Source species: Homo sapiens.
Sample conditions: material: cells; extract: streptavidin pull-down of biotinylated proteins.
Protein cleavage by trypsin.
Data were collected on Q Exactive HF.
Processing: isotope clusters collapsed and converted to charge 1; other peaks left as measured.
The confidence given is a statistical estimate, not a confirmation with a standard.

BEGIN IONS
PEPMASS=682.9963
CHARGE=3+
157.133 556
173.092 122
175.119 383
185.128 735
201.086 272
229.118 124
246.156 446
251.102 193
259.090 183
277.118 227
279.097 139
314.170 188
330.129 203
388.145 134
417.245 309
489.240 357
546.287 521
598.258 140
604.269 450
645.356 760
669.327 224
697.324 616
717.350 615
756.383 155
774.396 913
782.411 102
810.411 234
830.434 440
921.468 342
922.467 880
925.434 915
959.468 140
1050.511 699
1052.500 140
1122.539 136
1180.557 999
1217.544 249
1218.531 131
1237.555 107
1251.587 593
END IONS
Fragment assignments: y1 +R 175.119, y2 +A 246.156, y4 +QD 489.240, y5 +D 604.269, y6 +I 717.350, y7 +L 830.434, y8 +E 959.468, y9 +Y 1122.539, y10 +D 1237.555, b6 598.258, b7 +V 697.324, b8 +I 810.411, b9 +D 925.434, b11 +YE 1217.544, a7 669.327, a8 782.411
Candidate peptides: {"RAE[Dehydrated]DGSVIDYELIDQDAR": "30%", "RAEDGS[Dehydrated]VIDYELIDQDAR": "30%", "RAED[Dehydrated]GSVIDYELIDQDAR": "25%", "anything else": "15%"}
The doubt is over which residue is modified.
Organism: Homo sapiens | Neutral mass: 2045.967 Da